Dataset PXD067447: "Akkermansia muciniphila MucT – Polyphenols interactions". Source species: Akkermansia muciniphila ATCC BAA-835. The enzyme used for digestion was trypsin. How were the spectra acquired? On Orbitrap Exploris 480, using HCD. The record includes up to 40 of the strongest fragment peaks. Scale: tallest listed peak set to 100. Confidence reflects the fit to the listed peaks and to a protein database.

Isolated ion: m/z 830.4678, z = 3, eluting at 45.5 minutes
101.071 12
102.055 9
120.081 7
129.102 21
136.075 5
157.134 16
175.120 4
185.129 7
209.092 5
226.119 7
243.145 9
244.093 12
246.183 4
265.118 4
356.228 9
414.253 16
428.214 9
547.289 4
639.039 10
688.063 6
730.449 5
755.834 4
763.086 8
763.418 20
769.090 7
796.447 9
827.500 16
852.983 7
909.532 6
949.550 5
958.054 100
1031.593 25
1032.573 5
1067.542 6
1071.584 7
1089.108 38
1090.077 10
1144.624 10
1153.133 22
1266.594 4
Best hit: ALQDFPLIEKIYLVGREETVR 0.90
Elemental formula: C114H185N29O33; Calculated monoisotopic mass: 2488.3690 Da; Error: +5.1 ppm; Source protein: Phosphate acyltransferase (plsX, B2UMF9); Organism: Akkermansia muciniphila
Peak assignments:
101.071 12 Imm-Q
102.055 9 Imm-E
120.081 7 Imm-F
129.102 21 n/a
136.075 5 Imm-Y
157.134 16 a2
175.120 4 y1
185.129 7 b2
209.092 5 n/a
226.119 7 n/a
243.145 9 n/a
244.093 12 int(QD)
246.183 4 n/a
265.118 4 n/a
356.228 9 n/a
414.253 16 n/a
428.214 9 b4
547.289 4 n/a
639.039 10 n/a
688.063 6 n/a
730.449 5 n/a
755.834 4 n/a
763.086 8 n/a
763.418 20 n/a
769.090 7 y19^3+
796.447 9 y13^2+
827.500 16 n/a
852.983 7 y14^2+
909.532 6 y15^2+
949.550 5 y16-17^2+
958.054 100 y16^2+
1031.593 25 y17^2+
1032.573 5 n/a
1067.542 6 n/a
1071.584 7 n/a
1089.108 38 y18^2+
1090.077 10 n/a
1144.624 10 y19-17^2+
1153.133 22 y19^2+
1266.594 4 n/a